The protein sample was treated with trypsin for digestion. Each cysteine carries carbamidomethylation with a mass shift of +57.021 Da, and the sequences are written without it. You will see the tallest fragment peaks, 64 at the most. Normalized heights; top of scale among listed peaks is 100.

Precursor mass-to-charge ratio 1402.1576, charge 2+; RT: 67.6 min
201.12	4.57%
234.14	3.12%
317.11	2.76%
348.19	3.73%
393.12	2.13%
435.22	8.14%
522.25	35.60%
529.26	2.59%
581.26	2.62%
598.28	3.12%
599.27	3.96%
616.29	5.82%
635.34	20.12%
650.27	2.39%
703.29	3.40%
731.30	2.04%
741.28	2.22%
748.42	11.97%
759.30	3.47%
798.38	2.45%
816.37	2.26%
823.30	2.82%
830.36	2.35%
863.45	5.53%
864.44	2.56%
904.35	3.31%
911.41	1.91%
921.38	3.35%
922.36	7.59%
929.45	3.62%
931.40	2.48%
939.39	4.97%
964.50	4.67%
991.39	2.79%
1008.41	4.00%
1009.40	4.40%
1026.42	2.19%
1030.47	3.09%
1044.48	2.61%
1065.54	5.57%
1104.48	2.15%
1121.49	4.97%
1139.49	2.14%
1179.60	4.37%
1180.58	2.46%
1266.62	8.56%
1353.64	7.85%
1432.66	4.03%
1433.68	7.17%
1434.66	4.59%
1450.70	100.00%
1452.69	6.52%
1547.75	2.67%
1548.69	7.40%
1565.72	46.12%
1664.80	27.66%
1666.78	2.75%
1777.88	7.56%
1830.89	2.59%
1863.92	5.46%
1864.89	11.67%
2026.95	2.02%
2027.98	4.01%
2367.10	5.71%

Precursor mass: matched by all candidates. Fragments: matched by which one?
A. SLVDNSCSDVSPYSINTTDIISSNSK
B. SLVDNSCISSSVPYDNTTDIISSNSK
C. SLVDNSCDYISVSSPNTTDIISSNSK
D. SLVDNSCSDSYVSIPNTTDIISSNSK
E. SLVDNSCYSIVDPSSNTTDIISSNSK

E

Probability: 0.99
Ions assigned: 1450.70 [y14], 1565.72 [y15], 522.25 [y5], 1664.80 [y16], 635.34 [y6], 748.42 [y7], 1864.89 [y18], 1266.62 [y12], 435.22 [y4], 1353.64 [y13], 922.36 [b8-NH3], 1777.88 [y17], 1548.69 [y15-NH3], 1433.68 [y14-NH3], 616.29 [b6], 1065.54 [y10], 863.45 [y8], 939.39 [b8], 1121.49 [b10-H2O], 964.50 [y9], 201.12 [b2], 1009.40 [b9-NH3], 1432.66 [b13-H2O], 2027.98 [y19], 1008.41 [b9-H2O], 599.27 [b6-NH3], 348.19 [y3], 759.30 [b7-NH3], 921.38 [b8-H2O], 234.14 [y2], 598.28 [b6-H2O], 317.11 [int DNS], 529.26 [b5], 1026.42 [b9], 1139.49 [b10]